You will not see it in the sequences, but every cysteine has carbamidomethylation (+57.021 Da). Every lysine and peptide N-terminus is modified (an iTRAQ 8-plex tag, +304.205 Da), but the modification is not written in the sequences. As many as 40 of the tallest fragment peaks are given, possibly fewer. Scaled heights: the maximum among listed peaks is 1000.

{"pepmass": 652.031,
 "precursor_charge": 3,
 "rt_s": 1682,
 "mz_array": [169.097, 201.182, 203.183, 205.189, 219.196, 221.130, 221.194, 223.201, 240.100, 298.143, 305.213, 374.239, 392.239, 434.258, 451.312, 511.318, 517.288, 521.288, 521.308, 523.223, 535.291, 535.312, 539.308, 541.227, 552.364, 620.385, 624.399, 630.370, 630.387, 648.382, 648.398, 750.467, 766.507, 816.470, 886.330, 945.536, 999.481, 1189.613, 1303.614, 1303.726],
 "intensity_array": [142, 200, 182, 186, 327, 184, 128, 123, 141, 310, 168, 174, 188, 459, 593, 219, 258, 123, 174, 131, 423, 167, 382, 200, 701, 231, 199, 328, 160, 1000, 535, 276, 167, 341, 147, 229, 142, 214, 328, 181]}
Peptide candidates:
1) ETLPAEQDLTTK: confident
Calculated mass: 1953.0880 Da
Share of listed intensity explained: 49%
Observed mass: 1953.071 Da
Fragment matches:
m/z 169.097: internal PA
m/z 298.143: internal PAE
m/z 305.213: whole tag
m/z 434.258: b(1)
m/z 451.312: y(1)
m/z 517.288: b(2)-H2O
m/z 535.312: b(2)
m/z 541.227: internal PAEQD
m/z 552.364: y(2)
m/z 620.385: a(3)
m/z 630.370: b(3)-H2O
m/z 648.382: b(3)
m/z 766.507: y(4)
m/z 816.470: b(5)
m/z 945.536: b(6)

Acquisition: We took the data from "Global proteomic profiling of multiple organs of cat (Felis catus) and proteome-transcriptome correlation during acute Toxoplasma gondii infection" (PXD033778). Sample organism: Felis catus. Experimental condition: time: 7 days post-infection. The proteins were cleaved with trypsin. The data come from TripleTOF 5600.